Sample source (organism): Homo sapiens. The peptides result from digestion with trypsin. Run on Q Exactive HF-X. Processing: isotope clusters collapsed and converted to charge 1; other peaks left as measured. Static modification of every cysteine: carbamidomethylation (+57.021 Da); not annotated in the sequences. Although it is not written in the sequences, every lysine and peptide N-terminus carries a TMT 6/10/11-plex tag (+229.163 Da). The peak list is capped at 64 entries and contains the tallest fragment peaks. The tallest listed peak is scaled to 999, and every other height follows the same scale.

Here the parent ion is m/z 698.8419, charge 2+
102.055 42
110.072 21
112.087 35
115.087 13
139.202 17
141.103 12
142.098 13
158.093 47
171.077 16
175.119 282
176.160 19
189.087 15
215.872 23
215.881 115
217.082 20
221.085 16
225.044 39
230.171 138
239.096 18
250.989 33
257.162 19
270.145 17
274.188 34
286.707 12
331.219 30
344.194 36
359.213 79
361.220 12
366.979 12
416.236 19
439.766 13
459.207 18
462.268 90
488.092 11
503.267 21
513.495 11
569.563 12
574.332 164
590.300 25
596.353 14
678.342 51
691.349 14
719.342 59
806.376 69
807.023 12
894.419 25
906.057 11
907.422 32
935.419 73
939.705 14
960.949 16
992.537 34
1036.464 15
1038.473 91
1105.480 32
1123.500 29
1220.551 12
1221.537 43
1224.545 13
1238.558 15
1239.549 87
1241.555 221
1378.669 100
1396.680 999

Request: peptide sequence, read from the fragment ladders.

A precursor at m/z 698.8419 with charge 2+ means a neutral mass of 1395.669 Da.

y ions read from the C-terminal end; the starting point is water plus a proton (19.018):
y1 175.119: +156.101 = R
y2 274.188: +99.069 = V
y3 361.220: +87.032 = S
y4 462.268: +101.048 = T
y6 678.342: +216.074 = possibly D + T, or E + S
y8 894.419: +216.077 = possibly D + T, or E + S
y10 1038.473: +144.054 = possibly G + S
Mass difference, last y ion to MH+: 358.20 = E with the terminal +229.16

In the b series, reading runs from the N-terminus and begins at a proton (1.007):
b1 359.213: +358.206 = E with the terminal +229.16
b2 416.236: +57.023 = G
b3 503.267: +87.031 = S
b4 590.300: +87.033 = S
b5 719.342: +129.042 = E
b6 806.376: +87.034 = S
b7 935.419: +129.043 = E
b8 1036.464: +101.045 = T
b9 1123.500: +87.036 = S
Spacing between the final b ion and MH+ minus water: 255.17 = possibly R + V

matched_peptide = EGSSESETSVR; calculated_mass = 1395.668 Da.

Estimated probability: 0.99
Identified fragments: {"imm(E)": 102.055, "imm(R-NH3)": 112.087, "y1-NH3": 158.093, "y1": 175.119, "whole tag": 230.171, "y2-NH3": 257.162, "y2": 274.188, "a1": 331.219, "y3-NH3": 344.194, "b1": 359.213, "y3": 361.220, "b2": 416.236, "y4": 462.268, "b3": 503.267, "b4": 590.300, "y6": 678.342, "a5": 691.349, "b5": 719.342, "b6": 806.376, "y8": 894.419, "a7": 907.422, "b7": 935.419, "b8": 1036.464, "y10": 1038.473, "b9-H2O": 1105.480, "b9": 1123.500, "prec": 1396.680}